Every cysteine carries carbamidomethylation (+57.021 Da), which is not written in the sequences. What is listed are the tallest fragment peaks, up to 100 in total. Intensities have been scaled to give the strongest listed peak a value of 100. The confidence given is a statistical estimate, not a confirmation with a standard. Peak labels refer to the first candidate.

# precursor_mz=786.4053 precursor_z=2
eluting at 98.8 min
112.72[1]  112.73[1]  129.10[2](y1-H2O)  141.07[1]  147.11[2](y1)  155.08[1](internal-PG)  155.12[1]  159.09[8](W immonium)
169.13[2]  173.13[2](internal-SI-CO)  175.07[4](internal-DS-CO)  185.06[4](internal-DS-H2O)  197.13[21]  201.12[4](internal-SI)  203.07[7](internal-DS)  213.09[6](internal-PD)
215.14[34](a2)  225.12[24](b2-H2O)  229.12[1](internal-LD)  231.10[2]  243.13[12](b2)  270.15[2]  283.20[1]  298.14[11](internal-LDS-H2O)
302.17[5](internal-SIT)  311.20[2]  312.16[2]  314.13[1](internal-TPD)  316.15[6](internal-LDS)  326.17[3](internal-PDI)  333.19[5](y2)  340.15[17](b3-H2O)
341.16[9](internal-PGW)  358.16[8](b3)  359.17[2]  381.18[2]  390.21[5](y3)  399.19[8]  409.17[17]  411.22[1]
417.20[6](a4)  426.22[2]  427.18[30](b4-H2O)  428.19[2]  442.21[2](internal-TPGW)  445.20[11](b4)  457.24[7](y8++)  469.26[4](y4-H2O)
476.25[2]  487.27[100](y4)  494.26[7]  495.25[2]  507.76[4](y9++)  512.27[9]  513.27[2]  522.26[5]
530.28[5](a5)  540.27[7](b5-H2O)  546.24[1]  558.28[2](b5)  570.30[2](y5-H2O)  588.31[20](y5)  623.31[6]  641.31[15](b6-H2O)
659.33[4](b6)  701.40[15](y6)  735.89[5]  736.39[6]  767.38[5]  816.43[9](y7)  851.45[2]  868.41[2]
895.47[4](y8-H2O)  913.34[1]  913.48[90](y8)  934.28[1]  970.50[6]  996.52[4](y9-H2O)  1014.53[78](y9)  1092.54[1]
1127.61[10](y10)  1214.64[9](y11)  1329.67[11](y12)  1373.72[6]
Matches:
1) ELDSITPDITPGWK (secure)
Mods: none
Calculated monoisotopic mass: 1570.7879 Da
Error: +5.2 ppm
Bond coverage: 12 of 13
Species: Mus musculus

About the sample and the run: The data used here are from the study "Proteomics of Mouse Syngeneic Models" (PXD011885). The sample was prepared from Mus musculus. Lysis in 100 mM sodium carbonate; 20,000 g pellet as membrane fraction solubilised in RIPA; FASP digestion with trypsin/LysC; nano-LC C18 EASY-Spray column on Q Exactive, label-free (LFQ). Recorded for this sample: strain: RENCA; tumor type: renal cancer; extract: membrane-enriched fraction. Enzyme used for proteolysis: trypsin. The spectra come from Q Exactive, and fragmentation was by HCD.